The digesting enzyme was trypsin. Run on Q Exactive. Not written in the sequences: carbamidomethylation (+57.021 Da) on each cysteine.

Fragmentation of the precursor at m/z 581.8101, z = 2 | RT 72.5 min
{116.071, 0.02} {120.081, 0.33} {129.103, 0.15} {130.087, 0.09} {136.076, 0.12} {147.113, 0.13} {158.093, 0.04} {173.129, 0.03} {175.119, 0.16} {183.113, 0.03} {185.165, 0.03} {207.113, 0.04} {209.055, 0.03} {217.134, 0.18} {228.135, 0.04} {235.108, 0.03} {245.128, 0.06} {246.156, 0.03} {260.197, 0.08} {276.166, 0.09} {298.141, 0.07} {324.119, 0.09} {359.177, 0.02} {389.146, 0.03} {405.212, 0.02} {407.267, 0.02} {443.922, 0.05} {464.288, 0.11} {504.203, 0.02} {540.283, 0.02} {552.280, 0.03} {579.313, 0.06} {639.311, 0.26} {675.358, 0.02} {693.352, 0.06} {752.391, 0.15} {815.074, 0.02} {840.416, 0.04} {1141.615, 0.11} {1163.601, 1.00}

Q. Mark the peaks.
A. {"120.081": "imm F", "158.093": "y1-NH3", "175.119": "y1", "183.113": "a2", "276.166": "y2", "298.141": "b3", "405.212": "y3", "552.280": "y4", "639.311": "y5", "752.391": "y6"}

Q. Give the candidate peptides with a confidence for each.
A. [Gln->pyro-Glu]-QVSLLSFETR (high)